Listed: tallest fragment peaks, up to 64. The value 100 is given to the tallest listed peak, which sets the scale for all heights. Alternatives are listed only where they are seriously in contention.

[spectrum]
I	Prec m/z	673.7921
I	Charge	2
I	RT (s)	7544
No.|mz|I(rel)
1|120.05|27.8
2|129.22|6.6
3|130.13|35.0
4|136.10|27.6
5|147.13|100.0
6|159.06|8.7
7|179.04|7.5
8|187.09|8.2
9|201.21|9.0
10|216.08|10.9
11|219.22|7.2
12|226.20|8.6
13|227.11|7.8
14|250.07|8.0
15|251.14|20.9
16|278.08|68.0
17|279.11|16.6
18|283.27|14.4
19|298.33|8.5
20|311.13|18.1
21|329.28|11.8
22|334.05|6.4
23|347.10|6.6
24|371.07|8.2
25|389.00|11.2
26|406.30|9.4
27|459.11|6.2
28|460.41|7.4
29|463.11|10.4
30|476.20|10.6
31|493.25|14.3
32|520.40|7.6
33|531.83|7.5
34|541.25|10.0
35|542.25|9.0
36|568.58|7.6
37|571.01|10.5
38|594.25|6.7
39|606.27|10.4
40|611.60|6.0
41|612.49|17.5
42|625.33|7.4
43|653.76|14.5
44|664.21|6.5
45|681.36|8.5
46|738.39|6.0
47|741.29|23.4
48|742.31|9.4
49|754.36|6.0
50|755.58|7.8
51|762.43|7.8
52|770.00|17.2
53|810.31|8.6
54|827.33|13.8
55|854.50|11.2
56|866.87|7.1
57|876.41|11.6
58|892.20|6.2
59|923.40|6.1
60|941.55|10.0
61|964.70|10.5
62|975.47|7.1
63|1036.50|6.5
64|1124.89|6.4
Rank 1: MFFDAELSQMQ (confidence 99%)
Formula: C59H87N13O19S2
Share of listed intensity explained: 48%
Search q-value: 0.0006
Protein's organism: Homo sapiens
Precursor neutral mass: 1345.570 Da
Specificity: one end was not made by the enzyme
Residues whose order the peaks leave open: M1-F2, F3-D4, A5-E6
Peak assignments: 120.05 -> F immonium, 129.22 -> y1-H2O, 130.13 -> y1-NH3, 147.13 -> y1, 251.14 -> a2, 278.08 -> y2, 279.11 -> b2, 406.30 -> y3, 476.20 -> y4-NH3, 493.25 -> y4, 541.25 -> b4, 594.25 -> b5-H2O, 606.27 -> y5, 741.29 -> b6, 742.31 -> b6 iso1, 854.50 -> b7, 923.40 -> b8-H2O, 941.55 -> b8

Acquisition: The origin of the sample is Homo sapiens. The protease used was trypsin. Instrument: Orbitrap Fusion (fragmentation by HCD). Low-resolution MS/MS; allow 0.5 m/z on fragment masses.